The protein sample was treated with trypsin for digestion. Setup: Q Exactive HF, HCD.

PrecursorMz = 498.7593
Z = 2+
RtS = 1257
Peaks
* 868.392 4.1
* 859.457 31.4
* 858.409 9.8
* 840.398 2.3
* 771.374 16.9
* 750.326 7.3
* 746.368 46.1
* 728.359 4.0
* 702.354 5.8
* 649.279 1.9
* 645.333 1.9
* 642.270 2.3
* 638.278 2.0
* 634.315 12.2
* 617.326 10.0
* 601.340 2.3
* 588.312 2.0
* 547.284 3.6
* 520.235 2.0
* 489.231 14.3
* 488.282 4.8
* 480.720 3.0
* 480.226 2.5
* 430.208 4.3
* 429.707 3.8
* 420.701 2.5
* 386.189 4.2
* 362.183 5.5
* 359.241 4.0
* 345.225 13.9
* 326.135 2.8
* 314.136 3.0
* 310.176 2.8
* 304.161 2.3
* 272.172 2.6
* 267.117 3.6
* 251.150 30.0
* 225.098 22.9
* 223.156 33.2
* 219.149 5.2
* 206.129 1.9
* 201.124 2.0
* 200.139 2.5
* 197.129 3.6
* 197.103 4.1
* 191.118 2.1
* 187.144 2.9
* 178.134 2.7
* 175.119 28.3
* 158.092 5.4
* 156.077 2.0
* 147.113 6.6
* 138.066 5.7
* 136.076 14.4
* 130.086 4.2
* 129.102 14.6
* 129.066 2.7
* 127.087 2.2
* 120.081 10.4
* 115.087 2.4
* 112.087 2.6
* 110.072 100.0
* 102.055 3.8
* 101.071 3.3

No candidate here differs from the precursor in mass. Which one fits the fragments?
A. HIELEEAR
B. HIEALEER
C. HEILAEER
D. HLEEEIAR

Choice D, HLEEEIAR.

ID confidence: 0.99
Peak labels:
175.119,y(1)
359.241,y(3)
488.282,y(4)
617.326,y(5)
746.368,y(6)
859.457,y(7)
251.150,b(2)
638.278,b(5)
158.092,y(1)-NH3
728.359,y(6)-H2O
362.183,b(3)-H2O
223.156,a(2)
102.055,imm E
110.072,imm H
112.087,imm R-NH3